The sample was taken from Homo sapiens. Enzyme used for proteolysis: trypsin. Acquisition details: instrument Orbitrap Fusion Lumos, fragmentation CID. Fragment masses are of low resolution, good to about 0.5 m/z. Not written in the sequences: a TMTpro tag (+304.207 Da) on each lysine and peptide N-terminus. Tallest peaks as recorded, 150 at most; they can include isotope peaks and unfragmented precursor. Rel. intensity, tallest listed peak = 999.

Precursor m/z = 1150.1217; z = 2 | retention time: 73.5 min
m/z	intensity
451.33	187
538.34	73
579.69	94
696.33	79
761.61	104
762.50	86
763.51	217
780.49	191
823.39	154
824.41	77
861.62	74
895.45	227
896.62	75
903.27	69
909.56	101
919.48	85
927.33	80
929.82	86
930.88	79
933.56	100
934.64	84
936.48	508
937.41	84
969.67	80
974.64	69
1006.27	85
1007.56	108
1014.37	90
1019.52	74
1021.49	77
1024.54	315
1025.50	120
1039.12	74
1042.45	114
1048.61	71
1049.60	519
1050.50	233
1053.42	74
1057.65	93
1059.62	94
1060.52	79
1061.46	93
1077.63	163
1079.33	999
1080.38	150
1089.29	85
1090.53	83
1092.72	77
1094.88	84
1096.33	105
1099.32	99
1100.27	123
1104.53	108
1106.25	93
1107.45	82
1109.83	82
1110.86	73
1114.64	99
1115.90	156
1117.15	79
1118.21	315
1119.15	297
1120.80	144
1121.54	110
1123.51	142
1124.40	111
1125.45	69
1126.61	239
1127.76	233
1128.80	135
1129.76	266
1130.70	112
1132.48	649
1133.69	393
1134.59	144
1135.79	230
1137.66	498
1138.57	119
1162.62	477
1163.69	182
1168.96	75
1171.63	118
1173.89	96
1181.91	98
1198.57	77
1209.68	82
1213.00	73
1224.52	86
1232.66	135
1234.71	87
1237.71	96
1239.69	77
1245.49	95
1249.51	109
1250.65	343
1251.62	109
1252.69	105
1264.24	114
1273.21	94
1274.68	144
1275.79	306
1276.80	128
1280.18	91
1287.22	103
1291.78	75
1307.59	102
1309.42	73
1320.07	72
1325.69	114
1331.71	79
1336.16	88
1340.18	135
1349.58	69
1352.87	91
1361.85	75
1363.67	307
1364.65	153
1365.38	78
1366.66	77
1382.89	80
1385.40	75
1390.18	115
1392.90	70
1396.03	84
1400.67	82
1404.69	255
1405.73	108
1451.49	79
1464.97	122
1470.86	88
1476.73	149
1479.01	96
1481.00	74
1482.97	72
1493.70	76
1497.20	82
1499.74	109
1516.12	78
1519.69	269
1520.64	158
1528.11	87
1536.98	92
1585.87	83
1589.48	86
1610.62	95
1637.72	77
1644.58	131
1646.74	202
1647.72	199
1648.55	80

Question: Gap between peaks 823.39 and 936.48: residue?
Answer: The separation is 113.09, consistent with leucine or isoleucine (L/I) at residue mass 113.08.

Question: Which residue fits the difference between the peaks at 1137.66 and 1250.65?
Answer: The gap comes to 112.99. The residue that fits is leucine or isoleucine (L/I), residue mass 113.08.

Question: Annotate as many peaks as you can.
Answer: 451.33 -> y1, 538.34 -> y2, 780.49 -> y4, 895.45 -> y5, 1024.54 -> y6, 1137.66 -> y7, 1250.65 -> y8, 1363.67 -> y9, 1476.73 -> y10, 823.39 -> b4, 936.48 -> b5, 1049.60 -> b6, 1162.62 -> b7, 1275.79 -> b8, 1404.69 -> b9, 1519.69 -> b10, 1021.49 -> a6, 824.41 -> b4 M+1, 896.62 -> y5 M+1, 937.41 -> b5 M+1, 1025.50 -> y6 M+1, 1050.50 -> b6 M+1, 1138.57 -> y7 M+1, 1163.69 -> b7 M+1, 1251.62 -> y8 M+1, 1276.80 -> b8 M+1, 1364.65 -> y9 M+1, 1405.73 -> b9 M+1, 1520.64 -> b10 M+1

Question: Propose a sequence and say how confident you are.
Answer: {"MEEEILLLEDQNSK": "99%"}

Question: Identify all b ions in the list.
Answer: b4, b5, b6, b7, b8, b9 and b10.

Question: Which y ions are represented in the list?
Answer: y1, y2, y4, y5, y6, y7, y8, y9 and y10.